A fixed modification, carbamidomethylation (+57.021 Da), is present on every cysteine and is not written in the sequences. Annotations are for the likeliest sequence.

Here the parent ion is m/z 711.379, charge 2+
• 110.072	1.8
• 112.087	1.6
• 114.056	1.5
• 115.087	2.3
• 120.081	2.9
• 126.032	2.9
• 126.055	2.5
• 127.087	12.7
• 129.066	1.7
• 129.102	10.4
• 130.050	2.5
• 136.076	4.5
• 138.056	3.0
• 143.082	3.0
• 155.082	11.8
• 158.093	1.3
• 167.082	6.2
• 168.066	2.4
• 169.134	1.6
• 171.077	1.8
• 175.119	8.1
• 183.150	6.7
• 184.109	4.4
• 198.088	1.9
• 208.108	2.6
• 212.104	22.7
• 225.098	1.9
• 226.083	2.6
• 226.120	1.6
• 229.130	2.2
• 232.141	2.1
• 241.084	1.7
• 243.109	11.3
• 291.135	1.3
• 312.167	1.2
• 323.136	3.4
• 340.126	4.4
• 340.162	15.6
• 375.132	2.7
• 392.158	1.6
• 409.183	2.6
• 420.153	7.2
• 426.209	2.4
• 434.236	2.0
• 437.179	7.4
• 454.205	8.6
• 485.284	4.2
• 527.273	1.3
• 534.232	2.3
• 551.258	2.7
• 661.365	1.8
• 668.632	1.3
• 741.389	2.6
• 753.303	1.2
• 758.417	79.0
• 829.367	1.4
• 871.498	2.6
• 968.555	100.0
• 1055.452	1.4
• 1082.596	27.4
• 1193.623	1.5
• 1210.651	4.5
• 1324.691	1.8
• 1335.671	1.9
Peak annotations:
968.555,y9
758.417,y7
1082.596,y10
212.104,b2
340.162,b3
243.109,int NQ
454.205,b4
175.119,y1
437.179,b4-NH3
1210.651,y11
184.109,a2
323.136,b3-NH3
551.258,b5
741.389,y7-NH3
871.498,y8
426.209,a4
534.232,b5-NH3
434.236,y4
661.365,y6
1324.691,y12
112.087,immonium R-NH3
1193.623,y11-NH3
158.093,y1-NH3
312.167,a3
Proposed sequence: PNQNPIPLNTASR
Confidence: 99%
Formula: C60H100N20O20; Calculated monoisotopic mass: 1420.7423 Da; Bonds covered: 9 of 12; Measured neutral mass: 1420.743 Da; Termini: one end was not made by the enzyme

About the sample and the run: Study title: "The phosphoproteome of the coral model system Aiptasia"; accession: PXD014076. This one is from Exaiptasia diaphana. Conditions of this sample: material: whole anemones; extract: TiO2 phosphopeptide enrichment after high pH fractionation. The protein sample was treated with trypsin for digestion. Where isotope peaks gave a fragment's charge, it was converted to its singly charged m/z.